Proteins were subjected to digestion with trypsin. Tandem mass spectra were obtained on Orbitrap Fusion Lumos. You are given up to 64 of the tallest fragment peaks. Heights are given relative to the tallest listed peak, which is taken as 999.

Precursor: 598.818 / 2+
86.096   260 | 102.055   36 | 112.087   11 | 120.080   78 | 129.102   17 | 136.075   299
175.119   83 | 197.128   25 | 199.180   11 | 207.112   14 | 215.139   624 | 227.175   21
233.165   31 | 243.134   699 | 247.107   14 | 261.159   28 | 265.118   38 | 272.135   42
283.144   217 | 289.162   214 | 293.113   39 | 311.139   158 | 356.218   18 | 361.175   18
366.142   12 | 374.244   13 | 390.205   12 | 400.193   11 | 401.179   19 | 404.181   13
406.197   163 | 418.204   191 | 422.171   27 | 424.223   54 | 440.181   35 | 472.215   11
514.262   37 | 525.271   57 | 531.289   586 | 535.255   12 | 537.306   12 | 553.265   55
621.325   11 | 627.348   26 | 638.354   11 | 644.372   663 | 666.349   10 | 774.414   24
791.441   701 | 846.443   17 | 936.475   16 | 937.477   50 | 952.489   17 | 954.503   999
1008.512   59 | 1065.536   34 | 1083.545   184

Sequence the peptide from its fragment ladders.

The precursor appears at m/z 598.818 with charge 2+; its neutral mass is 1195.621 Da.

y series, C-terminal residue first, counted from water plus a proton (19.018):
y1 175.119: +156.101 = R
y2 289.162: +114.043 = N
y3 418.204: +129.042 = E
y4 531.289: +113.085 = L/I
y5 644.372: +113.083 = L/I
y6 791.441: +147.069 = F
y7 954.503: +163.062 = Y
y8 1083.545: +129.042 = E
Between the last y ion and the whole peptide (MH+): 113.08 = L/I

With a proton (1.007) as the starting point, the b ladder from the N-terminus reads:
b2 243.134: +242.127 = perhaps E + L/I, or K + N (order unknown)
b3 406.197: +163.063 = Y
b4 553.265: +147.068 = F
b5 666.349: +113.084 = L/I

The peptide in the match is LEYFILENR, at 1195.624 Da by calculation. These steps cannot tell L from I.

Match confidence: 99%
Labelled peaks: L/I immonium at 86.096, E immonium at 102.055, R-NH3 immonium at 112.087, F immonium at 120.080, Y immonium at 136.075, y1 at 175.119, IL-CO internal at 199.180, a2 at 215.139, IL internal at 227.175, FI-CO internal at 233.165, b2 at 243.134, FI internal at 261.159, EY-CO internal at 265.118, y2-NH3 at 272.135, YF-CO internal at 283.144, y2 at 289.162, EY internal at 293.113, YF internal at 311.139, ILE internal at 356.218, FIL internal at 374.244, y3-H2O at 400.193, y3-NH3 at 401.179, b3 at 406.197, y3 at 418.204, EYF-H2O internal at 422.171, YFI internal at 424.223, EYF internal at 440.181, y4-NH3 at 514.262, a4 at 525.271, y4 at 531.289, b4-H2O at 535.255, YFIL internal at 537.306, b4 at 553.265, y5-NH3 at 627.348, a5 at 638.354, y5 at 644.372, b5 at 666.349, y6-NH3 at 774.414, y6 at 791.441, y7-NH3 at 937.477, y7 at 954.503, y8-H2O at 1065.536, y8 at 1083.545